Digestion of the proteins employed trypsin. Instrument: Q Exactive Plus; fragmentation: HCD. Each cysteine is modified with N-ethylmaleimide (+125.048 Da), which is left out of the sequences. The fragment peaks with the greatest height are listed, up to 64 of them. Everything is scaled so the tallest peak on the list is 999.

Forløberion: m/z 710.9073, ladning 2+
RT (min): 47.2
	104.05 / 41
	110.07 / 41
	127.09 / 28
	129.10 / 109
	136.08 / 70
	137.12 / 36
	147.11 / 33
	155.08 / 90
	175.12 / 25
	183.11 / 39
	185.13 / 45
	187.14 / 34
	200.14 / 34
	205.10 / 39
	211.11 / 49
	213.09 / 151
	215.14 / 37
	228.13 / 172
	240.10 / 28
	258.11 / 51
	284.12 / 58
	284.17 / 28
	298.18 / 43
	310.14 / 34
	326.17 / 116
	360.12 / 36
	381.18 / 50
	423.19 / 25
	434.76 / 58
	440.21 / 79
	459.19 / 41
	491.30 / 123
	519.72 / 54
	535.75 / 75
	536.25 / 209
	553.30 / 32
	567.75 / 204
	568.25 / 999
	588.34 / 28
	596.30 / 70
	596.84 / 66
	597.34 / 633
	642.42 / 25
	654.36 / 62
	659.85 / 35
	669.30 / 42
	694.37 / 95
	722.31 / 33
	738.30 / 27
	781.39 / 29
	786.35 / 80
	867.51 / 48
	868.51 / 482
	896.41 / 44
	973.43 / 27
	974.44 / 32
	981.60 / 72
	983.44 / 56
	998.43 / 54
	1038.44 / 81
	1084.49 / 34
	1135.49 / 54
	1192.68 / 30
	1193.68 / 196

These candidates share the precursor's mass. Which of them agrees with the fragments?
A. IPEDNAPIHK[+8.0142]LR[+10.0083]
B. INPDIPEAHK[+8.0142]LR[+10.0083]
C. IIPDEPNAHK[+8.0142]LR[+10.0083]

Answer: B
b and y ions that find a matching peak: 2 for A, 12 for B and 3 for C.

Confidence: 99%
Annotated peaks:
110.07 → imm. H
185.13 → y1
200.14 → a2
211.11 → b2-NH3
228.13 → b2
326.17 → PDI internal
423.19 → b4-NH3
434.76 → y7²⁺
440.21 → b4
491.30 → y8²⁺
553.30 → b5
588.34 → y10-H2O²⁺
597.34 → y10²⁺
642.42 → y5
654.36 → y11²⁺
868.51 → y7
981.60 → y8
1193.68 → y10